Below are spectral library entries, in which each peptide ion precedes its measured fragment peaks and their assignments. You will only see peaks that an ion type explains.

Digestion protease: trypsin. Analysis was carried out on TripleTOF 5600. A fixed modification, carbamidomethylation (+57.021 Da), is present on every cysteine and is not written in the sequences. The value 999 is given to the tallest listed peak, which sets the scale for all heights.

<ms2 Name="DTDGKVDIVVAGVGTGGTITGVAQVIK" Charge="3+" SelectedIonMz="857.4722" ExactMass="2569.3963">
<moz>147.112 260.195 359.259 487.322 558.357 616.294 657.437 663.843 714.444 731.327 762.394 815.497 844.406 851.469 869.444 878.457 928.572 928.988 943.474 1007.038 1029.618 1042.535 1086.634 1106.587 1113.581 1143.667 1156.113 1170.608 1212.648 1244.725 1269.680 1283.732 1301.742 1427.731 1457.826 1466.753 1541.800 1624.791</moz>
<relInt>145 180 92 478 287 153 99 98 346 86 159 999 226 551 131 166 273 185 465 112 137 345 310 96 132 238 93 478 206 160 172 105 252 204 93 203 103 99</relInt>
<label>"y1" "y2" "y3" "y4" "y5" "b6" "y6" "b14²⁺" "y7" "b7" "b17-H2O²⁺" "y8" "b8" "parent-H2O³⁺" "b19-H2O²⁺" "b19²⁺" "y9" "b20²⁺" "b9" "b22²⁺" "y10" "b10" "y11" "b24²⁺" "b11" "y12" "b25²⁺" "b12" "b26²⁺" "y13" "b13" "y14-H2O" "y14" "b15" "y16" "b16-H2O" "b17" "b18-H2O"</label>
</ms2>
How sure: 99%

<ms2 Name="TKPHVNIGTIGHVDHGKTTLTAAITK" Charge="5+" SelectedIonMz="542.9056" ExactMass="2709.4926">
<moz>110.071 129.102 130.085 147.113 212.136 230.148 244.131 248.161 334.189 352.165 361.243 409.182 432.282 448.231 464.263 503.322 604.371 641.021 677.371 717.455 818.496 919.534 1241.178 1241.722 1649.884 1921.063 2463.364</moz>
<relInt>500 999 98 117 87 256 126 335 196 155 125 153 196 286 211 174 365 83 125 200 111 91 295 165 113 101 110</relInt>
<label>"imm. H" "y1-H2O" "y1-NH3" "y1" "b2-H2O" "b2" "internal TAA" "y2" "internal PHV" "internal HVD" "y3" "internal GHVD" "y4" "internal PHVN" "b4" "y5" "y6" "y19³⁺" "b6" "y7" "y8" "y9" "y24²⁺" "y12" "y16" "y19" "b24"</label>
</ms2>
How sure: 99%

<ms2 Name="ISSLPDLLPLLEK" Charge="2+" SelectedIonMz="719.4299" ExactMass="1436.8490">
<moz>270.143 288.153 373.246 383.228 401.244 599.383 825.542 940.577 1037.617 1150.690 1219.721 1237.744 1324.780 1437.867</moz>
<relInt>259 92 153 111 173 334 102 111 506 37 79 129 37 999</relInt>
<label>"b3-H2O" "b3" "a4" "b4-H2O" "b4" "y5" "y7" "y8" "y9" "y10" "y11-H2O" "y11" "y12" "parent"</label>
</ms2>
How sure: 99%